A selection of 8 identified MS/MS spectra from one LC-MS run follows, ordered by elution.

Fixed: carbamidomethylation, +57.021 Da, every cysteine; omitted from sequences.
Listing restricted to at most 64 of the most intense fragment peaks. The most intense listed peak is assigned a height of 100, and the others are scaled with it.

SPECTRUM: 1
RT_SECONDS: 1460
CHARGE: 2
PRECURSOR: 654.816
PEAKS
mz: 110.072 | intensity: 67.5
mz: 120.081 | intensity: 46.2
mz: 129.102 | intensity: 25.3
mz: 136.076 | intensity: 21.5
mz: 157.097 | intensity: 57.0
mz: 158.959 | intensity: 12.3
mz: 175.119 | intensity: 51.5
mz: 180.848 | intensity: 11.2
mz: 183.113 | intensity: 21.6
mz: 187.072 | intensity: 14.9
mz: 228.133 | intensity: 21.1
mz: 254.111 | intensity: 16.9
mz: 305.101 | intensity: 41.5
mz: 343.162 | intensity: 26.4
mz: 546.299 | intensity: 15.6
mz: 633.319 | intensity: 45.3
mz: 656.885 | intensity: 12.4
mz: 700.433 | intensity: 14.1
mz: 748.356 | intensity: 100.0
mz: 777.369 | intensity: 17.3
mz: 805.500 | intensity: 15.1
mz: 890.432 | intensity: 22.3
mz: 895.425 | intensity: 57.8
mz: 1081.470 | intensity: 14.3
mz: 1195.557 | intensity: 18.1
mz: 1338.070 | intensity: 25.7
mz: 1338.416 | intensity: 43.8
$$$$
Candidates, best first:
1. VGADAFDSGSVGAR	0.99
Chemical formula: C54H85N17O21
Calculated mass: 1307.6106 Da
Cleavages seen: 7 of 13
Protein: RNA polymerase II subunit A C-terminal domain phosphatase SSU72 (SMACR_02845, A0A8S8ZUZ0)
Taxon: Sordaria macrospora
Precursor neutral mass: 1307.617 Da
Residues whose order the peaks leave open: V1-G2, D7-S8, G9-A13
Annotation: 748.356 = y8, 895.425 = y9, 157.097 = b2, 175.119 = y1, 120.081 = imm F, 343.162 = b4, 129.102 = a2, 228.133 = b3, 546.299 = y6, 187.072 = internal AD

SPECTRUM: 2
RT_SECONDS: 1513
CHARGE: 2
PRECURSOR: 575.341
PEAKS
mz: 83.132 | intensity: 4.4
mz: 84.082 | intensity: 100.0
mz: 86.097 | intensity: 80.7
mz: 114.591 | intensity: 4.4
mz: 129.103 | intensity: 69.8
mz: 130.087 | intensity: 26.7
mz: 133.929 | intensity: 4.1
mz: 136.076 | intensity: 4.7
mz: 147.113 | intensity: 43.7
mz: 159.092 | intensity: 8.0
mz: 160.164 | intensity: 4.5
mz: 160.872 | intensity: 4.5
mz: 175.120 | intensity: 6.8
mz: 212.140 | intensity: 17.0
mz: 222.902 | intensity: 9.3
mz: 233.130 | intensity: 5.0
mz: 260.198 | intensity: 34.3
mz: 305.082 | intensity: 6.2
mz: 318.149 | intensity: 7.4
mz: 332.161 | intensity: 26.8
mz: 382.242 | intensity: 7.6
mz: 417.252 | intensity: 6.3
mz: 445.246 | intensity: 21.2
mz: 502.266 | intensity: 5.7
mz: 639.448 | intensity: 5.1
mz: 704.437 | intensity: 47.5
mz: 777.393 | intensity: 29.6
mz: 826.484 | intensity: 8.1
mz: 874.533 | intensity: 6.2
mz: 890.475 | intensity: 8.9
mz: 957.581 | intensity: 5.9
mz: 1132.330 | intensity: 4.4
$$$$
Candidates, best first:
1. KM[+15.9949]GIPYAIIK	0.99
Chemical formula: C54H92N12O13S
Calculated mass: 1148.6628 Da
Cleavages seen: 5 of 9
Protein: 60S ribosomal protein L8 (SMACR_03419, A0A8S8ZCL8)
Taxon: Sordaria macrospora
Precursor neutral mass: 1148.667 Da
Residues whose order the peaks leave open: K1-M2, G3-I4, P5-A7
Annotation: 84.082 = imm K-NH3, 86.097 = imm L/I, 129.103 = y1-H2O, 704.437 = y6, 147.113 = y1, 260.198 = y2, 777.393 = b7, 332.161 = internal PYA, 130.087 = y1-NH3, 445.246 = internal IPYA, 212.140 = b2-CH4SO, 890.475 = b8, 826.484 = b8-CH4SO, 382.242 = b4-CH4SO, 318.149 = internal M[+15.9949]GI, 874.533 = y8, 957.581 = y9-CH4SO, 136.076 = imm Y

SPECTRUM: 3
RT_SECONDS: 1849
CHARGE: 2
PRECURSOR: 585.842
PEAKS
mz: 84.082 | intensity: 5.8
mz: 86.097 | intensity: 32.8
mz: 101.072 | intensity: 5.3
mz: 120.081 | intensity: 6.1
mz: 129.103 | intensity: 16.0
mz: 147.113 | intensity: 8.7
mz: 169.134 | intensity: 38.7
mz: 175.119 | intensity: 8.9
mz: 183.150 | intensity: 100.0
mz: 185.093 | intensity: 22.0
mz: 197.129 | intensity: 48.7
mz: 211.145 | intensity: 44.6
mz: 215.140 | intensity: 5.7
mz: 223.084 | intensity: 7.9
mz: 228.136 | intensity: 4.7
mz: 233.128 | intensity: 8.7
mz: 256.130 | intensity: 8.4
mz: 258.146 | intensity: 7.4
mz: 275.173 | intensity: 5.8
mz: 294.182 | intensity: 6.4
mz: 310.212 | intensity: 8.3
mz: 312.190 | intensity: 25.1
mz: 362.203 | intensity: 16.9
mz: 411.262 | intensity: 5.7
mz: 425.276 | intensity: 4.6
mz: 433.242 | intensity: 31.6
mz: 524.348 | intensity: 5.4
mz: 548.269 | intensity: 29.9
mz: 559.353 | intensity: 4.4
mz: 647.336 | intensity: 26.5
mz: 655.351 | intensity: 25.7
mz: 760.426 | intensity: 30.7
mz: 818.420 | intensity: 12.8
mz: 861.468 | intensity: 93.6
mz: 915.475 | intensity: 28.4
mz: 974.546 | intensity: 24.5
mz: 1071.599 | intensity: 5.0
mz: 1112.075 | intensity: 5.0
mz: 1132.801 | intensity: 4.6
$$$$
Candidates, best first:
1. VPITLVDASQK	0.99
Chemical formula: C52H91N13O17
Calculated mass: 1169.6656 Da
Cleavages seen: 10 of 10
Protein: 3-hydroxybutyryl-CoA dehydrogenase (SMACR_07053, A0A8S8ZZ37)
Taxon: Sordaria macrospora
Precursor neutral mass: 1169.669 Da
Residues whose order the peaks leave open: none
Annotation: 183.150 = internal PI-CO, 861.468 = y8, 197.129 = b2, 211.145 = internal PI, 169.134 = a2, 86.097 = imm L/I, 433.242 = y4, 760.426 = y7, 548.269 = y5, 647.336 = y6, 974.546 = y9, 362.203 = y3, 129.103 = y1-H2O, 147.113 = y1, 310.212 = b3, 258.146 = y2-NH3, 275.173 = y2, 84.082 = imm K-NH3, 411.262 = b4, 215.140 = internal IT, 524.348 = b5, 101.072 = imm Q, 1071.599 = y10, 425.276 = internal PITL

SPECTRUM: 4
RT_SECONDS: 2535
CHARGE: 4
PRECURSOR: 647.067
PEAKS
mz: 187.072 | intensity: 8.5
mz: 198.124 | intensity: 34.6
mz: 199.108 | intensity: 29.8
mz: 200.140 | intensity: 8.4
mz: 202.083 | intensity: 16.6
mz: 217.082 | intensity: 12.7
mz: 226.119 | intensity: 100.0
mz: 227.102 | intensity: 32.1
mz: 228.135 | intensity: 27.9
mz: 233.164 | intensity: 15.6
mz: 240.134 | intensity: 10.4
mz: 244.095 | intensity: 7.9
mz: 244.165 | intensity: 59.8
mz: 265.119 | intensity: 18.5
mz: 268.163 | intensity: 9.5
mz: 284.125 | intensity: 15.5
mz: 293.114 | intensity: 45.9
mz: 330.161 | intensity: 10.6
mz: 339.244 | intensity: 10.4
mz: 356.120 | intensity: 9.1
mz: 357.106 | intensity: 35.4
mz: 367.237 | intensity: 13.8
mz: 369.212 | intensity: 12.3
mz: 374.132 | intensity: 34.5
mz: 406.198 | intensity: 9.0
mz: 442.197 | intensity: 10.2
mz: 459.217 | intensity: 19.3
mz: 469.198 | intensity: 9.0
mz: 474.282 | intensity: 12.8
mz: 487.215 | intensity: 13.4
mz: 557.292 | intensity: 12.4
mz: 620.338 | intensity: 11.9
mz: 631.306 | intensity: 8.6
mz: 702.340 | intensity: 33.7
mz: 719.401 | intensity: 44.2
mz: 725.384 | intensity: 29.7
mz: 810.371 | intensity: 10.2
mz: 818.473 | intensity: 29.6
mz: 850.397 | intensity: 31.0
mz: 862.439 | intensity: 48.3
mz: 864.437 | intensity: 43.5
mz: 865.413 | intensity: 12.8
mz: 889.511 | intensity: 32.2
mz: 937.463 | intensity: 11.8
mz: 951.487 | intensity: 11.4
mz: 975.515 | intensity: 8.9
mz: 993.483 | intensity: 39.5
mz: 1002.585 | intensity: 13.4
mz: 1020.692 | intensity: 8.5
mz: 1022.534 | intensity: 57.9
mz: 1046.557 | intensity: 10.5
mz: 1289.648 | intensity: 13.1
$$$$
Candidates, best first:
1. SNDGIPQPEGLSTQDAIHNHWLR	0.90
Chemical formula: C111H169N35O37
Calculated mass: 2584.2419 Da
Cleavages seen: 10 of 22
Protein: 3,2-trans-enoyl-CoA isomerase (SMACR_06710, A0A8S8ZPV2)
Taxon: Sordaria macrospora
Precursor neutral mass: 2584.239 Da
Residues whose order the peaks leave open: S1-N2, D3-G4, P6-Q7, P8-T13, Q14-D15, N19-H20, W21-R23
Annotation: 862.439 = y6, 357.106 = b4-NH3, 374.132 = b4, 725.384 = y5, 459.217 = a5, 202.083 = b2, 284.125 = internal PEG, 487.215 = b5, 1289.648 = y10, 474.282 = y3, 937.463 = y16 2+, 1046.557 = y8, 268.163 = internal GIP, 356.120 = b4-H2O, 469.198 = b5-H2O, 975.515 = y7

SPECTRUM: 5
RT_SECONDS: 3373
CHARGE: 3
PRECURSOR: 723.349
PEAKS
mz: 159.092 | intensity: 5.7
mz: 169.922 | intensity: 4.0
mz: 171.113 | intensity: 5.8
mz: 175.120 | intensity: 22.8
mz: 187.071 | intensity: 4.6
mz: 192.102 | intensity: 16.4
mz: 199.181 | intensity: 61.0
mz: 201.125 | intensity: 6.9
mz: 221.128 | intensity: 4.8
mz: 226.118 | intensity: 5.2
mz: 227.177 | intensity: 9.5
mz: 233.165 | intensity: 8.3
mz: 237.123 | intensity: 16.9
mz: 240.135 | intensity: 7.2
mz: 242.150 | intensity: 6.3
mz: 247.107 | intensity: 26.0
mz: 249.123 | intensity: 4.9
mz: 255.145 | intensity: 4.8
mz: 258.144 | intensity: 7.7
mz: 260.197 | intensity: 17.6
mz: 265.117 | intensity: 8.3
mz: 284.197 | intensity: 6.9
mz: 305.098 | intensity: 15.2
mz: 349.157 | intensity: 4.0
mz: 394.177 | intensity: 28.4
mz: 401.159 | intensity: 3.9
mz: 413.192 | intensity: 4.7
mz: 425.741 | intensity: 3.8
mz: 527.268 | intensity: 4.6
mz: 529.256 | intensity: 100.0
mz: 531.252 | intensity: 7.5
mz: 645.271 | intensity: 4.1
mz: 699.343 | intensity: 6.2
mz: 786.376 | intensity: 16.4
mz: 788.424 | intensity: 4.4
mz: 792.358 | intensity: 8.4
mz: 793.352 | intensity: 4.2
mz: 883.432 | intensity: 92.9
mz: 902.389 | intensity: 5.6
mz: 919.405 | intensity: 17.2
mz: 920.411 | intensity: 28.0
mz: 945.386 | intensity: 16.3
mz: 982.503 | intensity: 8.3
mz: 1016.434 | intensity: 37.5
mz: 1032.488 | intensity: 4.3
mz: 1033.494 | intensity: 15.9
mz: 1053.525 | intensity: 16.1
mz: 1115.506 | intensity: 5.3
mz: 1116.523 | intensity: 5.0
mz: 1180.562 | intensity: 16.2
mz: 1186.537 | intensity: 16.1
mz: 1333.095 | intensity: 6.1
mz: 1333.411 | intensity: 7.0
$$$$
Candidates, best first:
1. KEDWEAADAVAVPSFYVDR	0.99
Chemical formula: C98H142N24O32
Calculated mass: 2167.0222 Da
Cleavages seen: 9 of 18
Protein: 4-nitrophenylphosphatase (SMACR_08108, A0A8S8Z9H0)
Taxon: Sordaria macrospora
Precursor neutral mass: 2167.025 Da
Residues whose order the peaks leave open: K1-E2, D3-D8, F15-D18
Annotation: 883.432 = y7, 1016.434 = b9, 175.120 = y1, 786.376 = y6, 945.386 = b8, 1186.537 = b11, 1053.525 = y9, 982.503 = y8, 258.144 = b2, 240.135 = b2-H2O, 242.150 = internal AVA, 699.343 = y5, 159.092 = imm W, 1115.506 = b10, 527.268 = y9 2+

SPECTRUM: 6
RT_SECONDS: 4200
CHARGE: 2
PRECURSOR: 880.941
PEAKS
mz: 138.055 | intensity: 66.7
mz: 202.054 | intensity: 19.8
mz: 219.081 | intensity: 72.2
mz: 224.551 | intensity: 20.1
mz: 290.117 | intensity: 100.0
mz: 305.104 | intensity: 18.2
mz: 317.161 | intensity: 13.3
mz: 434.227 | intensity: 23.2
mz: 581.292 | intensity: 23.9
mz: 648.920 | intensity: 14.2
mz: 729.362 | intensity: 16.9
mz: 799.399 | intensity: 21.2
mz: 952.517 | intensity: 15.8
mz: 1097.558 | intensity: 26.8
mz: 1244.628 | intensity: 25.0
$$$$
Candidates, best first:
1. AM[+15.9949]ALNFGQLAFFSEAK	0.90
Chemical formula: C81H121N19O23S
Calculated mass: 1759.8603 Da
Cleavages seen: 7 of 15
Protein: Mitochondrial 2-oxoglutarate/malate carrier protein (SMACR_12602, A0A8S8ZQB5)
Taxon: Sordaria macrospora
Precursor neutral mass: 1759.867 Da
Residues whose order the peaks leave open: A1-M2, L4-N5, G7-L9, A10-F11, S13-K16
Annotation: 290.117 = b3, 219.081 = b2, 1097.558 = y10, 1244.628 = y11, 581.292 = y5, 434.227 = y4, 799.399 = y7

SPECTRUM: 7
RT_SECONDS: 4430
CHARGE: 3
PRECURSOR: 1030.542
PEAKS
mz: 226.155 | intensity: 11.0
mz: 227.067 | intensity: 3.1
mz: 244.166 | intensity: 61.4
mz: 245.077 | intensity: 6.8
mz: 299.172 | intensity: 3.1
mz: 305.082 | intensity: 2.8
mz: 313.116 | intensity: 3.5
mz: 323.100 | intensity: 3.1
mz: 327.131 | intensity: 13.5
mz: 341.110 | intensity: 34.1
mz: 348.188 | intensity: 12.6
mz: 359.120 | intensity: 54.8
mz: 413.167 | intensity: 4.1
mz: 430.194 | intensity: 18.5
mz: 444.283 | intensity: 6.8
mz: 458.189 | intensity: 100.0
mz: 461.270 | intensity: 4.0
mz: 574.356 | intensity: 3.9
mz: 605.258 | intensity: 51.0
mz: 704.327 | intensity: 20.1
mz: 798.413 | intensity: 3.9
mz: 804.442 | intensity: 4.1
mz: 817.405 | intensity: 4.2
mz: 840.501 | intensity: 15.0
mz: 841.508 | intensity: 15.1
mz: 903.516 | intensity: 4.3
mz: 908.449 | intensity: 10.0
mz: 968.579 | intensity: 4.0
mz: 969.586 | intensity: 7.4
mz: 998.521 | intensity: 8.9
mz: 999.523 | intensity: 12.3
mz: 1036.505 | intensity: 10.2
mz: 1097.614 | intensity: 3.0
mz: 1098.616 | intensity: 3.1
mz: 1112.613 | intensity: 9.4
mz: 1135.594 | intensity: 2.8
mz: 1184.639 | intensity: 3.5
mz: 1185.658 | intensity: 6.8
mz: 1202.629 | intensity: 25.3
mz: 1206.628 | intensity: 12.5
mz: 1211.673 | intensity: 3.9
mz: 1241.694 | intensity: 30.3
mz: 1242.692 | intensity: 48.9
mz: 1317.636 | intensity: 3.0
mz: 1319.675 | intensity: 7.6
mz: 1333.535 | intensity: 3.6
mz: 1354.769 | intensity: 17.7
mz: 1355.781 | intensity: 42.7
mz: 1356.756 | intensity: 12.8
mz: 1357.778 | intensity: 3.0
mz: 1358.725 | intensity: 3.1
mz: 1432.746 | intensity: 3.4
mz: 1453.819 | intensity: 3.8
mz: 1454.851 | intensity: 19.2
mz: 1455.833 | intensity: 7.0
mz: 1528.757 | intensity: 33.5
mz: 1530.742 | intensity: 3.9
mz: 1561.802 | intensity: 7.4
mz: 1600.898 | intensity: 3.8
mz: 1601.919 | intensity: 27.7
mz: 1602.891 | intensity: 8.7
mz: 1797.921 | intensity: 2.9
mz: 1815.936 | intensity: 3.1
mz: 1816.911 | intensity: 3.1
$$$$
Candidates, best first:
1. GFFKEEGIQVALLEPNDPSDVTEIIGSGK	0.90
Chemical formula: C138H217N33O47
Calculated mass: 3088.5605 Da
Cleavages seen: 13 of 28
Protein: 4-amino-5-hydroxymethyl-2-methylpyrimidine phosphate synthase (SMACR_07852, A0A8S8ZRN8)
Taxon: Sordaria macrospora
Precursor neutral mass: 3088.604 Da
Residues whose order the peaks leave open: G1-I8, L13-E14, P15-N16, P18-D20, T22-E23, G26-K29
Annotation: 1528.757 = y15, 1202.629 = y12, 348.188 = y4, 1206.628 = b11, 1036.505 = b9, 908.449 = b8, 1319.675 = b12, 1561.802 = b14, 903.516 = y9, 804.442 = y8, 461.270 = y5, 574.356 = y6, 1184.639 = y12-H2O, 1317.636 = y13, 1135.594 = b10

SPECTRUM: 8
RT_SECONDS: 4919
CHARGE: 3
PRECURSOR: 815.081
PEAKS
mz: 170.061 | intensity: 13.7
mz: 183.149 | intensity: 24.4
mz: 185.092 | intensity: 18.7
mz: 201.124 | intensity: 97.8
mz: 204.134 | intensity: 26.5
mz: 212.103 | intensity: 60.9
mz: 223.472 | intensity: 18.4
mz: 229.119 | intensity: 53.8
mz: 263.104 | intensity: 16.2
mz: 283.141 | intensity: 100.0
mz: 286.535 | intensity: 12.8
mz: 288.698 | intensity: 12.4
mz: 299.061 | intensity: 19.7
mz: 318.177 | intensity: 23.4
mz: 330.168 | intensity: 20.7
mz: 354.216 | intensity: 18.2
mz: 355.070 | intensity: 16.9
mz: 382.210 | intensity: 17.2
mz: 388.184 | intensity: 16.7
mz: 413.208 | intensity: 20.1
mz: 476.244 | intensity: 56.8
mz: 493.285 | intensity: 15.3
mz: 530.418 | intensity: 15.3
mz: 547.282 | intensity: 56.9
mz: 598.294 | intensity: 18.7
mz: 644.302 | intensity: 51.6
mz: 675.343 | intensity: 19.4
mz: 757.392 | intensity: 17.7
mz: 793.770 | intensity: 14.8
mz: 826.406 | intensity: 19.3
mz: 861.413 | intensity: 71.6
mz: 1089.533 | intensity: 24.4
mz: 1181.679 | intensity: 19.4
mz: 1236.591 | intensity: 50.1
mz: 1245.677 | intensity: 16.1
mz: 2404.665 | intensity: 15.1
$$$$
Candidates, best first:
1. DITTGQPIPNAVFDIWQASANGK	0.90
Chemical formula: C109H167N29O35
Calculated mass: 2442.2179 Da
Cleavages seen: 10 of 22
Protein: Catechol dioxygenase (SMACR_00655, A0A8S8ZV27)
Taxon: Sordaria macrospora
Precursor neutral mass: 2442.221 Da
Residues whose order the peaks leave open: D1-I2, T4-V12, D14-I15, S19-A20, G22-K23
Annotation: 283.141 = internal GQP, 201.124 = a2, 861.413 = y8, 212.103 = internal PN, 547.282 = y6, 476.244 = y5, 229.119 = b2, 644.302 = internal PNAVFD, 1236.591 = y11, 204.134 = y2, 1089.533 = y10, 318.177 = y3, 330.168 = b3, 413.208 = b4-H2O, 675.343 = y7, 598.294 = b6-H2O, 382.210 = internal PNAV, 388.184 = internal TTGQ, 263.104 = internal FD

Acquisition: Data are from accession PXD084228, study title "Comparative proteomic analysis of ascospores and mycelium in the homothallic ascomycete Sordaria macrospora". Origin (species): Sordaria macrospora. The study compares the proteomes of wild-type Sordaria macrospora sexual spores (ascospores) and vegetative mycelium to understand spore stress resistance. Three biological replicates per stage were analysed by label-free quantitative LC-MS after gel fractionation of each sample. Digestion: trypsin. Spectra from Q Exactive HF, fragmentation method HCD.